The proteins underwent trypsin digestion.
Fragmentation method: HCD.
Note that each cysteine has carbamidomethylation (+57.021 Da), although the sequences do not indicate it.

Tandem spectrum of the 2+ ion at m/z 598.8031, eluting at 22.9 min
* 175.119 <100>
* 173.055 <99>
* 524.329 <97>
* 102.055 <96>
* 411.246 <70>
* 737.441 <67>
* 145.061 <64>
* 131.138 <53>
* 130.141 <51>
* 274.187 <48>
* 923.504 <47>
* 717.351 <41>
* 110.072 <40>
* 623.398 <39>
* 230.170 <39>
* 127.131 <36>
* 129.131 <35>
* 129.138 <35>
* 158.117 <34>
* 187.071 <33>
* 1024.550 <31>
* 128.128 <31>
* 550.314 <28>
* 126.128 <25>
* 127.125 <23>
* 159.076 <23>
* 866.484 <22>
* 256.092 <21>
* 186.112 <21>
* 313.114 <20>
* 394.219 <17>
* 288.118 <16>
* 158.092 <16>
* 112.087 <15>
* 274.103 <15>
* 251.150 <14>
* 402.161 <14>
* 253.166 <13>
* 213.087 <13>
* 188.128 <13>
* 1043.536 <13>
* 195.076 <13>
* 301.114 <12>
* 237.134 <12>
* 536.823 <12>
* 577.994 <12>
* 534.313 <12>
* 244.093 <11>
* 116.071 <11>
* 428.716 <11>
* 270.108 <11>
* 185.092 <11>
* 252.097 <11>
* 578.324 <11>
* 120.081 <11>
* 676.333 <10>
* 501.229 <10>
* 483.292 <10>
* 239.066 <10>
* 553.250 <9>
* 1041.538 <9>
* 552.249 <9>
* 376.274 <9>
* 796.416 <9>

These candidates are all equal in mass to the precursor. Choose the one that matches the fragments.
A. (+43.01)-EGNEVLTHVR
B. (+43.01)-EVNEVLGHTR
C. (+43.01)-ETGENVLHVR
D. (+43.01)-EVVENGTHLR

(+43.01)-ETGENVLHVR (C). b and y ion matches: 5 for A, 3 for B, 11 for C and 3 for D.

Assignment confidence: near certain
Ion assignments: [(175.119, "y1"), (173.055, "b1"), (524.329, "y4"), (102.055, "immonium E"), (411.246, "y3"), (737.441, "y6"), (145.061, "a1"), (274.187, "y2"), (923.504, "y8"), (110.072, "immonium H"), (623.398, "y5"), (187.071, "internal GE"), (1024.550, "y9"), (159.076, "internal TG"), (866.484, "y7"), (256.092, "b2-H2O"), (313.114, "b3-H2O"), (394.219, "y3-NH3"), (288.118, "internal TGE"), (158.092, "y1-NH3"), (112.087, "immonium R-NH3"), (274.103, "b2"), (251.150, "internal LH"), (402.161, "internal TGEN"), (301.114, "internal GEN"), (237.134, "internal HV"), (244.093, "internal EN"), (270.108, "internal TGE-H2O")]